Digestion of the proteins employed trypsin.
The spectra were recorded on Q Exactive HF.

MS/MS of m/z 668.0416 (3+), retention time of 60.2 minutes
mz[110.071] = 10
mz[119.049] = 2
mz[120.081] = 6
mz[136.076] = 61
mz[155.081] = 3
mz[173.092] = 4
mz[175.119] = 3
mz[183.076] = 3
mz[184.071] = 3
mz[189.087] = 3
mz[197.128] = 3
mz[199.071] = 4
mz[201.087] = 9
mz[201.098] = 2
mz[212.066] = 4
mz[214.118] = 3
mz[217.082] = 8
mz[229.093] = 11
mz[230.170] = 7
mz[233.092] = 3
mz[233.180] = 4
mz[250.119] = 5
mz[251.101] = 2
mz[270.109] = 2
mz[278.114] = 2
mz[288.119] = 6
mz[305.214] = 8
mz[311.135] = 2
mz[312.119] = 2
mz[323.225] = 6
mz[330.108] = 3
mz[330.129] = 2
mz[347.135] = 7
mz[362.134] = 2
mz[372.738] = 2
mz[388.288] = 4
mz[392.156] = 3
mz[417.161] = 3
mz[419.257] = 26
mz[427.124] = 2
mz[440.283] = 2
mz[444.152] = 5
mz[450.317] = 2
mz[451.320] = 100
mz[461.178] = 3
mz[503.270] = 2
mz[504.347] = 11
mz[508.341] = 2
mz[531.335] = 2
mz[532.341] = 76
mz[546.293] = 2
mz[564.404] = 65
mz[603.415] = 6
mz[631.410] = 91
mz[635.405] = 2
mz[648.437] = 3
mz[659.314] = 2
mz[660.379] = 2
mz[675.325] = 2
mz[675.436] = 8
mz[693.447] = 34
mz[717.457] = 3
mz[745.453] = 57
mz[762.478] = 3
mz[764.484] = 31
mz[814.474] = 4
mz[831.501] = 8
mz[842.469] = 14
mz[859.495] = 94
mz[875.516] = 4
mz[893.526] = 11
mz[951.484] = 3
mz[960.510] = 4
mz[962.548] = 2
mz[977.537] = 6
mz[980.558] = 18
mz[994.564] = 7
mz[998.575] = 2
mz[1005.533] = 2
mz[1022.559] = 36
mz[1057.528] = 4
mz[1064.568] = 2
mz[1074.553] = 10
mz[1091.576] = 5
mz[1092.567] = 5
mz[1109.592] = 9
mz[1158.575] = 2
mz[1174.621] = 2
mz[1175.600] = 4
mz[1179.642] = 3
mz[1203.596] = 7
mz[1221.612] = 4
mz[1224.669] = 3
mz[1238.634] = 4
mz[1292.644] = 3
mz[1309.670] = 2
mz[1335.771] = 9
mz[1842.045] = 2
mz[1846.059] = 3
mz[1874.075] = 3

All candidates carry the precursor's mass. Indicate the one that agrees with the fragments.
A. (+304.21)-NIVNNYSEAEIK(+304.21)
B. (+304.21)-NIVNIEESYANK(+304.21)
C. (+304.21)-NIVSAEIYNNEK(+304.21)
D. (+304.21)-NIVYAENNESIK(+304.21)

Answer: A
Matches among the b and y ions: 15 for A, 5 for B, 4 for C and 6 for D.

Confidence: high
Peaks accounted for: imm Y = 136.08 | int(EA-28) = 173.09 | int(EA-18) = 183.08 | int(SE-28) = 189.09 | int(SE-18) = 199.07 | int(EA) = 201.09 | int(NN-28) = 201.10 | int(VN) = 214.12 | int(SE) = 217.08 | int(NN) = 229.09 | int(YS-18) = 233.09 | int(NY-28) = 250.12 | int(YS) = 251.10 | int(SEA-18) = 270.11 | int(NY) = 278.11 | int(SEA) = 288.12 | cleaved tag = 305.21 | int(EAE-18) = 312.12 | int(EAE) = 330.13 | int(NNY) = 392.16 | int(SEAE) = 417.16 | b1 = 419.26 | y1 = 451.32 | a2 = 504.35 | b2 = 532.34 | y2 = 564.40 | a3 = 603.42 | b3 = 631.41 | y3-18 = 675.44 | y3 = 693.45 | a4 = 717.46 | b4 = 745.45 | y4 = 764.48 | a5 = 831.50 | b5-17 = 842.47 | b5 = 859.50 | y5-18 = 875.52 | y5 = 893.53 | y6-18 = 962.55 | y6 = 980.56 | a6 = 994.56 | b6-17 = 1005.53 | b6 = 1022.56 | b7-18 = 1091.58 | b7-17 = 1092.57 | b7 = 1109.59 | b8-17 = 1221.61 | b8 = 1238.63 | b9-17 = 1292.64 | b9 = 1309.67